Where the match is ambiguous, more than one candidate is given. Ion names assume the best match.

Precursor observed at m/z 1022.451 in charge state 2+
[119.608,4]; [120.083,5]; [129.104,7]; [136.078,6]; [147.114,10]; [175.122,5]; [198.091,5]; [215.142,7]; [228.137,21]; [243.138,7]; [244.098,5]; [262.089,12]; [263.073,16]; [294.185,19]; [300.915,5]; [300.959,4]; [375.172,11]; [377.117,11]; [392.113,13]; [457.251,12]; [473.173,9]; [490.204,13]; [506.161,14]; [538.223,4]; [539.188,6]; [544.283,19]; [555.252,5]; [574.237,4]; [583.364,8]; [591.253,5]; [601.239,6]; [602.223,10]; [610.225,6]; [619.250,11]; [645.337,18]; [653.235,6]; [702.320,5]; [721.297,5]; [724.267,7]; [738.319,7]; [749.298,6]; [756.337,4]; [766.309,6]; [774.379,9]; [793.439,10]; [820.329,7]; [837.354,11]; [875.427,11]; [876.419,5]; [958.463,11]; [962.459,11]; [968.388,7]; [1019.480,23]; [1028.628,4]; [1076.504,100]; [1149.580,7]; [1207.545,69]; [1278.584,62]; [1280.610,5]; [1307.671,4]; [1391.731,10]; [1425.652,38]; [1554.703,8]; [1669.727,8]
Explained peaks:
- 147.114: y_1
- 294.185: y_2
- 457.251: y_3
- 544.283: y_4
- 645.337: y_5
- 774.379: y_6
- 875.427: y_7
- 962.459: y_8
- 1019.480: y_9
- 1076.504: y_10
- 1207.545: y_11
- 1278.584: y_12
- 1425.652: y_13
- 1554.703: y_14
- 1669.727: y_15
- 228.137: b_2
- 375.172: b_3
- 490.204: b_4
- 619.250: b_5
- 837.354: b_7
- 129.104: y_1-H2O
- 473.173: b_4-NH3
- 555.252: b_5-CH4SO
- 601.239: b_5-H2O
- 602.223: b_5-NH3
- 702.320: b_6-CH4SO
- 749.298: b_6-NH3
- 820.329: b_7-NH3
- 591.253: a_5
- 262.089: int(NM(ox))
- 263.073: int(M(ox)D)
- 377.117: int(NM(ox)D)
- 506.161: int(NM(ox)DE)
- 539.188: int(M(ox)DEF)
- 120.083: immonium F
- 136.078: immonium Y
Sequence: LNM(ox)DEFAMGGSTETSYFK, confident
Matched intensity: 78%
Cleavages seen: 16 of 17
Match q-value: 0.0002
Residues whose order the peaks leave open: L1-N2

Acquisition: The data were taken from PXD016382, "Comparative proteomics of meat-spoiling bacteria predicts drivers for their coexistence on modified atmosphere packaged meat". Proteolysis: trypsin. Acquisition details: instrument Q Exactive HF-X, fragmentation HCD.